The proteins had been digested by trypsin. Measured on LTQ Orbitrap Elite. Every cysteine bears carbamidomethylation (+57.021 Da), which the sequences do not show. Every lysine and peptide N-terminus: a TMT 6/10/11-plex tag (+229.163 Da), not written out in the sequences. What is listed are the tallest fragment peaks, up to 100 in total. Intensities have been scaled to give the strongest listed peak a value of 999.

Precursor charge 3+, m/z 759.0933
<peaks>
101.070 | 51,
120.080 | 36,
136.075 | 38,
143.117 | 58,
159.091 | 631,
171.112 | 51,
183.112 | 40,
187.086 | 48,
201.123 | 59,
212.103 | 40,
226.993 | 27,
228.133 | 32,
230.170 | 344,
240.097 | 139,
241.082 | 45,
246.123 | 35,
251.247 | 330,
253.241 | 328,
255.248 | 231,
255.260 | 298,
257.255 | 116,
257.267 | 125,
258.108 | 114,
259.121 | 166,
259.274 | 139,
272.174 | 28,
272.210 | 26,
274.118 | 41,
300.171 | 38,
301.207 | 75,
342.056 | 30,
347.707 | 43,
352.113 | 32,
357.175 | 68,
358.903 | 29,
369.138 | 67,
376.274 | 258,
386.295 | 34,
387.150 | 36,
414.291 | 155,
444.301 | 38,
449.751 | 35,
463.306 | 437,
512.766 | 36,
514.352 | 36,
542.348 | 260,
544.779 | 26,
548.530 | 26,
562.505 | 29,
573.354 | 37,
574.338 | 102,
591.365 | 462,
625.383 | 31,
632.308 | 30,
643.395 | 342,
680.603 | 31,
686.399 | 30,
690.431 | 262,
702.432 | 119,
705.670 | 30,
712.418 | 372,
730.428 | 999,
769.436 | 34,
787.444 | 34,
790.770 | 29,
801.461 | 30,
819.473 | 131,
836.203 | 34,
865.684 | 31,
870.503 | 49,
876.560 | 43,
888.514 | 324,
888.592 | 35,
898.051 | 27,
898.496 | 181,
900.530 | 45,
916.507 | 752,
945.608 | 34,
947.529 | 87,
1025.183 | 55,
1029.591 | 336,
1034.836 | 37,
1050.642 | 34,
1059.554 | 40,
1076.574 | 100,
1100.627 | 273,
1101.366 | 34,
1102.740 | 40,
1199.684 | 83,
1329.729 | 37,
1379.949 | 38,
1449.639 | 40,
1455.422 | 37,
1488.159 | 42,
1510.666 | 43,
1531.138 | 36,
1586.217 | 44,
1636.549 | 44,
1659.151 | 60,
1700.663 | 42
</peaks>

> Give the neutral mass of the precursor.
The calculation (m/z − 1.00728) × 3 returns 2274.258 Da.

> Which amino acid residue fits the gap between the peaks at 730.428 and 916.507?
The residue matching the gap of 186.079 is tryptophan (W), residue mass 186.079.

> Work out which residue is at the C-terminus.
Lysine, K.

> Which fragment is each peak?
376.274 is y1; 463.306 is y2; 591.365 is y3; 690.431 is y4; 819.473 is y5; 947.529 is y6; 1076.574 is y7; 301.207 is b1; 414.291 is b2; 542.348 is b3; 643.395 is b4; 730.428 is b5; 916.507 is b6; 1029.591 is b7; 1100.627 is b8; 1199.684 is b9; 573.354 is y3-H2O; 574.338 is y3-NH3; 801.461 is y5-H2O; 1059.554 is y7-NH3; 625.383 is b4-H2O; 712.418 is b5-H2O; 898.496 is b6-H2O; 386.295 is a2; 514.352 is a3; 702.432 is a5; 888.514 is a6; 143.117 is int. AV-CO; 171.112 is int. AV; 228.133 is int. VQ; 240.097 is int. EQ-H2O; 246.123 is int. SW-CO; 258.108 is int. EQ; 272.174 is int. WI-CO; 274.118 is int. SW; 300.171 is int. WI; 357.175 is int. VEQ; 369.138 is int. EQE-H2O; 387.150 is int. EQE; 101.070 is immonium Q; 159.091 is immonium W; 230.170 is intact tag

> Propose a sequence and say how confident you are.
ALQTSWIAVEQEVQSK
Posterior probability: 0.99

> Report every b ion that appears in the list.
b1, b2, b3, b4, b5, b6, b7, b8 and b9.

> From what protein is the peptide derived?
Vitellogenin domain-containing protein (MGAL_10B060088, A0A8B6F476), residues 4893 to 4908 (not unique: other genes encoding it, 1).